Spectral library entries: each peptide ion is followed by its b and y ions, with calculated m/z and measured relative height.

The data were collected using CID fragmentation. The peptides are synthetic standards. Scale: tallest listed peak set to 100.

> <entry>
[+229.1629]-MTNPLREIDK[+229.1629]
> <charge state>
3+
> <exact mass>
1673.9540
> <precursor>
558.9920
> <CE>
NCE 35
      m/e        RA annotation
  361.211         5        b1
  376.276        48        y1
  445.269         3      y5^2
  462.258         4        b2
  471.773        18      b6^2
  491.303        21        y2
  501.811         1      y6^2
  536.295        13      b7^2
  550.337         8      y7^2
  576.301        36        b3
  592.837         5      b8^2
  604.387        13        y3
  607.359         4      y8^2
  650.350       100      b9^2
  657.883        15      y9^2
  673.354         2        b4
  733.429        21        y4
  786.438         8        b5
  942.539         1        b6
END

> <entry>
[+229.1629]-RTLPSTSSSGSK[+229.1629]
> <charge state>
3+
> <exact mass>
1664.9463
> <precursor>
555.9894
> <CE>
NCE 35
      m/e        RA annotation
  188.642         2      y1^2
  232.158         2      y2^2
  244.163        10      b2^2
  260.668         2      y3^2
  300.705         8      b3^2
  347.700         2      y5^2
  349.232         4      b4^2
  376.276        41        y1
  386.271         4        b1
  391.216         5      y6^2
  392.748        22      b5^2
  443.271        23      b6^2
  463.308        55        y2
  485.256         7      y8^2
  487.319        42        b2
  520.329       100        y3
  530.303        69      b8^2
  533.783        35      y9^2
  573.819        60      b9^2
  590.325         7     y10^2
  600.403        18        b3
  602.330        33     b10^2
  607.361        60        y4
  640.848         1     y11^2
  645.846        18     b11^2
  694.393        46        y5
  781.425        23        y6
  784.488         8        b5
  882.473         5        y7
  885.536         4        b6
  969.505         3        y8
  972.568         5        b7
 1059.600         4        b8
 1066.558         3        y9
 1179.642         1       y10
END

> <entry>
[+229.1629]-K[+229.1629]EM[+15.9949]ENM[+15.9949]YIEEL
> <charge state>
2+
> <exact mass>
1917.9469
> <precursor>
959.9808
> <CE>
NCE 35
      m/e        RA annotation
  627.317         7      b6^2
  708.849        27      b7^2
  716.471         7        b2
  765.391        60      b8^2
  829.912        87      b9^2
  863.506         7        b3
  894.433       100     b10^2
END

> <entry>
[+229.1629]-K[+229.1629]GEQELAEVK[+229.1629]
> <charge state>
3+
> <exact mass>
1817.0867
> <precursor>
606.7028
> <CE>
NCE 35
      m/e        RA annotation
  294.218         2      b1^2
  322.728         1      b2^2
  376.276        30        y1
  387.250        19      b3^2
  451.279        19      b4^2
  459.279         1      y6^2
  475.344        33        y2
  515.800       100      b5^2
  523.308         1      y7^2
  572.342        74      b6^2
  587.428         3        b1
  644.450         7        b2
  672.382        59      b8^2
  675.424        41        y4
  721.916        19      b9^2
  773.492         3        b3
  788.508        23        y5
  901.551         2        b4
  917.551         4        y6
 1030.593         2        b5
 1045.609         4        y7
 1143.677         2        b6
 1214.714         2        b7
 1231.673         3        y9
 1343.757         2        b8
END

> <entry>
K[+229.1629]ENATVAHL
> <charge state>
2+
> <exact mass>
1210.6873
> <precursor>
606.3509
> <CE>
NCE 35
      m/e        RA annotation
  269.161        30        y2
  270.661         1      y5^2
  340.198        20        y3
  387.221         2      b5^2
  427.722        13      y8^2
  436.756         3      b6^2
  439.266         6        y4
  472.274        10      b7^2
  487.308         7        b2
  540.314        88        y5
  601.351         2        b3
  672.388         5        b4
  725.394         3        y7
  773.435        12        b5
  854.437         5        y8
  872.504        42        b6
  943.541       100        b7
END

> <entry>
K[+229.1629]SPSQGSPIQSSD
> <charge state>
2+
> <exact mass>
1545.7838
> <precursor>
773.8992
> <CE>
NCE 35
      m/e        RA annotation
  436.167        13        y4
  445.297        38        b2
  499.777         2      b8^2
  542.350         2        b3
  549.251         1        y5
  556.319         9      b9^2
  620.348        42     b10^2
  629.382        15        b4
  646.304        78        y6
  663.864        48     b11^2
  707.380        35     b12^2
  733.336         9        y7
  757.441        27        b5
  790.358         7        y8
  814.462         9        b6
  901.494       100        b7
  918.416         7        y9
 1005.448         1       y10
 1102.501        48       y11
 1111.631        47        b9
 1239.689         3       b10
END

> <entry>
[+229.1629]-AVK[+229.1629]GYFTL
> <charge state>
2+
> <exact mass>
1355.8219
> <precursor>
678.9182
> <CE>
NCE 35
      m/e        RA annotation
  233.150         2        y2
  301.207        11        b1
  400.276         9        b2
  407.781        12      b4^2
  479.284         1      y6^2
  489.313        60      b5^2
  528.818         3      y7^2
  543.281         7        y4
  562.847        69      b6^2
  600.303        10        y5
  613.371       100      b7^2
  757.534         5        b3
  814.555         4        b4
  957.561        15        y6
  977.618         6        b5
 1056.629        14        y7
 1124.687         3        b6
END

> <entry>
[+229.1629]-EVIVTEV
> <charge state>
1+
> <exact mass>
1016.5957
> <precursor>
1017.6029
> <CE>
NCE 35
      m/e        RA annotation
  359.213         9        b1
  458.281        19        b2
  560.329         4        y5
  571.365        35        b3
  659.397        45        y6
  670.434        42        b4
  771.481        22        b5
  900.524       100        b6
END

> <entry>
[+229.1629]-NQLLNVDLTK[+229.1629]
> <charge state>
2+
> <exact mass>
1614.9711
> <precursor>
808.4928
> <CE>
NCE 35
      m/e        RA annotation
  344.213        15        b1
  376.276        16        y1
  472.272        28        b2
  477.323        18        y2
  572.861         4      y8^2
  585.356        41        b3
  590.407       100        y3
  698.440        34        b4
  705.434        36        y4
  812.483        12        b5
  911.551        22        b6
  918.546        37        y6
 1026.578        77        b7
 1031.630        34        y7
 1139.662        11        b8
 1144.714        12        y8
 1240.710        10        b9
 1272.772         7        y9
END

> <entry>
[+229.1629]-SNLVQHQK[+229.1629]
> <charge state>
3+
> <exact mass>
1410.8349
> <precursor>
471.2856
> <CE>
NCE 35
      m/e        RA annotation
  252.671         1      y2^2
  317.202         2        b1
  321.200        46      y3^2
  376.276       100        y1
  385.230         5      y4^2
  431.245        17        b2
  434.764         8      y5^2
  454.761        70      b6^2
  491.306         2      y6^2
  504.334        66        y2
  518.790        38      b7^2
  544.329        49        b3
  548.327         2      y7^2
  641.393        46        y3
  643.398        51        b4
  769.452         7        y4
  771.456        53        b5
  908.515         2        b6
END

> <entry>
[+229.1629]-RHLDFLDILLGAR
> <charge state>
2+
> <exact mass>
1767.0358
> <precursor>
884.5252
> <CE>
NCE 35
      m/e        RA annotation
  386.271         9        b1
  416.262         1        y4
  523.330         2        b2
  529.346         3        y5
  563.814        11      b7^2
  620.356         5      b8^2
  636.414         5        b3
  642.430        84        y6
  676.898         5      b9^2
  733.440         7     b10^2
  751.441       100        b4
  757.457         5        y7
  761.951         6     b11^2
  797.469         7     b12^2
 1011.594         3        b6
 1017.609        86        y9
 1126.621        58        b7
 1132.636         5       y10
 1239.705         2        b8
 1245.720         3       y11
 1352.789         2        b9
 1382.779        18       y12
 1465.873         2       b10
 1593.931         6       b12
END

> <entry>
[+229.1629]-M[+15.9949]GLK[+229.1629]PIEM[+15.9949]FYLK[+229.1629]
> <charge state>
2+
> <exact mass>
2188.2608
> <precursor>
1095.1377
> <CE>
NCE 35
      m/e        RA annotation
  376.276        32        y1
  377.206         3        b1
  434.227         2        b2
  489.360        22        y2
  547.311        10        b3
  622.378         1      b7^2
  652.423        22        y3
  695.896         2      b8^2
  769.430         4      b9^2
  799.492        16        y4
  821.986        21      y9^2
  850.961        15     b10^2
  878.528         2     y10^2
  904.569        87        b4
  907.039        30     y11^2
  907.503        33     b11^2
  946.527        25        y5
 1001.622         1        b5
 1075.570        13        y6
 1114.706        17        b6
 1188.654         3        y7
 1243.748        34        b7
 1285.706       100        y8
 1390.784         8        b8
 1537.852         6        b9
 1642.964        19        y9
 1700.916        14       b10
 1813.070        21       y11
 1814.000        40       b11
END

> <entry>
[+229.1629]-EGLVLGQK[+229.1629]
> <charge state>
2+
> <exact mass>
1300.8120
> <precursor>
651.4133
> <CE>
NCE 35
      m/e        RA annotation
  359.213        22        b1
  376.276        60        y1
  416.234        19        b2
  472.311         1      y7^2
  504.334        14        y2
  529.318        54        b3
  561.356        87        y3
  628.387       100        b4
  674.440        77        y4
  741.471        56        b5
  773.508        44        y5
  798.492        17        b6
  886.592        11        y6
  926.551        34        b7
  943.614        53        y7
END

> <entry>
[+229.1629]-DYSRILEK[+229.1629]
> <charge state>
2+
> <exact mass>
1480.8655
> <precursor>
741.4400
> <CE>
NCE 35
      m/e        RA annotation
  345.197         4        b1
  376.276        12        y1
  487.813         2      y6^2
  505.318         4        y2
  508.260         1        b2
  553.806         5      b7^2
  569.345       100      y7^2
  595.292         1        b3
  618.402         8        y3
  731.486         6        y4
  751.394         3        b4
  864.478         1        b5
  974.620         1        y6
  977.562         2        b6
 1106.604        11        b7
 1137.683         4        y7
END